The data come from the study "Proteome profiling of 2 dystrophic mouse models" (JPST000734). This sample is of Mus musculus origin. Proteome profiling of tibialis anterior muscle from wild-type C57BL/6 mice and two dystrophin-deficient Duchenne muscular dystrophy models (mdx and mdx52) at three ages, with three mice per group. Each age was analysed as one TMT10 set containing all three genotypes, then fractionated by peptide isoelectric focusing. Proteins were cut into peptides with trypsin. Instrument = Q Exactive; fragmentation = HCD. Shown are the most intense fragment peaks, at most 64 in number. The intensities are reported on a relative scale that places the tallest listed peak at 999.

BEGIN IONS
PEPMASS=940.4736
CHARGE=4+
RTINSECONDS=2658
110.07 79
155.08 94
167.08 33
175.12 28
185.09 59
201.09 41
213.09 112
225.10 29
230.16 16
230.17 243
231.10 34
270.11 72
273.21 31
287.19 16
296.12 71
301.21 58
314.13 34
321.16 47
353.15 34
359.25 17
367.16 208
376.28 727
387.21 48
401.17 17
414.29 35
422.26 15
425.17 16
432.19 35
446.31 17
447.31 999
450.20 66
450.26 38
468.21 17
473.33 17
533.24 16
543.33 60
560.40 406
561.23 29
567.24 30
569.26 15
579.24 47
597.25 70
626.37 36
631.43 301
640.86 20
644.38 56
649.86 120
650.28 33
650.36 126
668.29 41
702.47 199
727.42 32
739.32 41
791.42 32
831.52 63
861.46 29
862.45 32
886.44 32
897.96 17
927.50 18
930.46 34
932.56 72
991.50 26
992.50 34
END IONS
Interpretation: (tmt)-ALETM(ox)AEQTTDVVHSPSTDTTPGPDTEAALAK(tmt) (firm)
Modified residues: a TMT 6/10/11-plex tag on the N-terminus, oxidation on M5 and a TMT 6/10/11-plex tag on K32; Share of listed intensity explained: 86%; Protein match: Microtubule-associated protein 4 (Map4, P27546); Location: 240-271; Measured neutral mass: 3757.865 Da
Fragment ions: 110.07 (H immonium) | 155.08 (PG internal) | 167.08 (SP-H2O internal) | 185.09 (SP internal) | 201.09 (AE internal) | 213.09 (PD internal) | 225.10 (HS internal) | 230.17 (tag ion) | 231.10 (ET internal) | 270.11 (GPD internal) | 273.21 (a1) | 296.12 (PDT-H2O internal) | 301.21 (b1) | 314.13 (PDT internal) | 359.25 (y1-NH3) | 367.16 (PGPD internal) | 376.28 (y1) | 401.17 (PSTD internal) | 414.29 (b2) | 447.31 (y2) | 468.21 (PGPDT internal) | 543.33 (b3) | 560.40 (y3) | 597.25 (PGPDTE internal) | 626.37 (b4-H2O) | 631.43 (y4) | 640.86 (y11-H2O++) | 644.38 (b4) | 649.86 (y11++) | 650.36 (y11++ iso1) | 702.47 (y5) | 727.42 (b5-CH4SO) | 791.42 (b5) | 831.52 (y6) | 862.45 (b6) | 886.44 (b14++) | 927.50 (b7-CH4SO) | 932.56 (y7) | 991.50 (b7)